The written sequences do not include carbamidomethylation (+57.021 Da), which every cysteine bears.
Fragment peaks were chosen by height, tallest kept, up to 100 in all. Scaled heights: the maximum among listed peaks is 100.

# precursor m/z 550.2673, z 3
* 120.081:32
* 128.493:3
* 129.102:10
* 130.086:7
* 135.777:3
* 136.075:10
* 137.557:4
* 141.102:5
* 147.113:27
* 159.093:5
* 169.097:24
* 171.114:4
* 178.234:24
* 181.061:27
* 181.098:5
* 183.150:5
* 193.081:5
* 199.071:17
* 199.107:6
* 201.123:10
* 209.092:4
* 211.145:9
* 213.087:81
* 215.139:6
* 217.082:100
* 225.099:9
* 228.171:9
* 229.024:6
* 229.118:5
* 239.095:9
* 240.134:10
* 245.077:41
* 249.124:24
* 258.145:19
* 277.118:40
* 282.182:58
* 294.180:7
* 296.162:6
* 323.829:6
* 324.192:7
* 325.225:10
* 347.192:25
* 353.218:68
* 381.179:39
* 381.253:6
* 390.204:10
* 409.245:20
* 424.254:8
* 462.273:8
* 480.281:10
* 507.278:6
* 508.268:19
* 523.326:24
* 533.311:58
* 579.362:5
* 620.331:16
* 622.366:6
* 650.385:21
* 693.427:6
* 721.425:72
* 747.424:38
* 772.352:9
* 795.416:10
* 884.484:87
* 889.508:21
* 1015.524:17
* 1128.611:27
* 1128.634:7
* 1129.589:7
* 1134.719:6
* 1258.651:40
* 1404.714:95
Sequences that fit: {"DEFELMHSTLVAEK": "99%"}
Modified residues: none; Formula: C72H113N17O25S; Precursor error: -0.8 ppm; Bond coverage: 7 of 13; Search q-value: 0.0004; Precursor neutral mass: 1647.780 Da; Order taken from the database: D1-E2, F3-E4, S8-V11, A12-E13
Peaks accounted for: 147.11 = y1, 347.19 = y3, 747.42 = y7, 884.48 = y8, 1015.52 = y9, 508.27 = y9 2+, 1128.61 = y10, 1404.71 = y12, 245.08 = b2, 129.10 = y1-H2O, 130.09 = y1-NH3, 258.15 = y2-H2O, 217.08 = a2, 390.20 = int. FEL, 120.08 = imm F

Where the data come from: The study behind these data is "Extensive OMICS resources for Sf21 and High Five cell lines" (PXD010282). Species listed for the study: Spodoptera frugiperda and Trichoplusia ni. Conditions of this sample: strain: High Five; material: cells; extract: tryptic peptides, high pH reversed-phase prefractionated; method: MaxQuant Andromeda peak list, HCD FTMS. The proteins were cleaved with trypsin. Peaks come from MaxQuant's processed lists, in which most multiply charged fragments are given as 1+.